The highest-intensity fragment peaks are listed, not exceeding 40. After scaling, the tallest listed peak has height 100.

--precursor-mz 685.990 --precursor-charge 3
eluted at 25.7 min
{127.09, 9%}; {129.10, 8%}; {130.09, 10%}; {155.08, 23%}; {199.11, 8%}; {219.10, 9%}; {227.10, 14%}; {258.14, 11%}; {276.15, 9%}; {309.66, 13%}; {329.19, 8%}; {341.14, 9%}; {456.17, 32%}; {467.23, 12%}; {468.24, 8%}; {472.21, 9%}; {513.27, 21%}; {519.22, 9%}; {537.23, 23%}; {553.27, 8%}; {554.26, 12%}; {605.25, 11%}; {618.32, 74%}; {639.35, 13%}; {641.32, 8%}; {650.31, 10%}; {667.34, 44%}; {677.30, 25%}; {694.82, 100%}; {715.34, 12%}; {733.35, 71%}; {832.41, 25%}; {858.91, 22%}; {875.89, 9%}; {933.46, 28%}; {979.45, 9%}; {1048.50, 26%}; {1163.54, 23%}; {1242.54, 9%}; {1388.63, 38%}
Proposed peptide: PGPSTNIPENDTVDGREEK via the M+1 peak
Probability correct: 0.90
Mods: none
Monoisotopic mass: 2053.9552 Da
Precursor neutral mass: 2054.948 Da (M+1 peak)
Residues whose order the peaks leave open: P3-S4, T5-N6, P8-N10, G15-E17, E18-K19
Peak assignments:
276.15  y2
618.32  y5
309.66  y5^2
733.35  y6
832.41  y7
933.46  y8
467.23  y8^2
1048.50  y9
1388.63  y12
694.82  y12^2
858.91  y15^2
979.45  y18^2
155.08  b2
554.26  b6
667.34  b7
129.10  y1-18
130.09  y1-17
258.14  y2-18
715.34  y6-18
537.23  b6-17
650.31  b7-17
127.09  a2
199.11  int. PE-28
227.10  int. PE
341.14  int. PEN
456.17  int. PEND
472.21  int. GREE
513.27  int. PSTNI

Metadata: In terms of species, the sample is from Homo sapiens. Tandem mass spectra were obtained by HCD.